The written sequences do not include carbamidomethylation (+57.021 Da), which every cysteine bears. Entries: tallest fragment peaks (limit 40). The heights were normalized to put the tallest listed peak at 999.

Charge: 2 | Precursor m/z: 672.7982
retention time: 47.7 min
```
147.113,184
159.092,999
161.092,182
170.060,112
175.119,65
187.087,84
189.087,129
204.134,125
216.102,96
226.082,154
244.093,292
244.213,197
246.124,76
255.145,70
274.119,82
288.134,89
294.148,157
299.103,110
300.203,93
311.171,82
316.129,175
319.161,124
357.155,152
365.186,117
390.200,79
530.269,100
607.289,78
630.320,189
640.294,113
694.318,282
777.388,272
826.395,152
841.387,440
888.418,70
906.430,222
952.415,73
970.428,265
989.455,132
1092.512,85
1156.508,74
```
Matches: {"TSWEFSNQAM[+15.9949]K": "99%"}
PTMs: oxidation on M10; Formula: C58H85N15O20S; Matched intensity: 66%; Bond coverage: 8 of 10; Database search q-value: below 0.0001; Source protein: Glycerophosphoryl diester phosphodiesterase, putative (EHI_068320, C4LU25); Protein positions: 331-341
Explained peaks:
- y1, 147.113
- Imm-W, 159.092
- a2, 161.092
- b2, 189.087
- int. SW-CO, 246.124
- int. SW, 274.119
- int. WE-CO, 288.134
- y2, 294.148
- int. WE, 316.129
- b3-H2O, 357.155
- y3, 365.186
- y5, 607.289
- y6-CH4SO, 630.320
- y6, 694.318
- y7-CH4SO, 777.388
- y7, 841.387
- y8-CH4SO, 906.430
- y8-H2O, 952.415
- y8, 970.428
- y9-CH4SO, 1092.512
- y9, 1156.508

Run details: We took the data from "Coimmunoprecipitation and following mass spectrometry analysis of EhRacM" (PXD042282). The sample derives from Entamoeba histolytica HM-1:IMSS. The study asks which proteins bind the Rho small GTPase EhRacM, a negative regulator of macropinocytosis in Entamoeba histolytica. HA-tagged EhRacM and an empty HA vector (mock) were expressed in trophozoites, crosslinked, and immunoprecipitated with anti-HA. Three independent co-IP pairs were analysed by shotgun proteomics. The sample: strain: HM-1:IMSS; material: trophozoites; genotype: HA-EhRacM overexpression; treatment: DSP crosslinking; medium: BIS medium; extract: anti-HA co-immunoprecipitation eluate. Protease used: trypsin. Acquired on Orbitrap Fusion Lumos.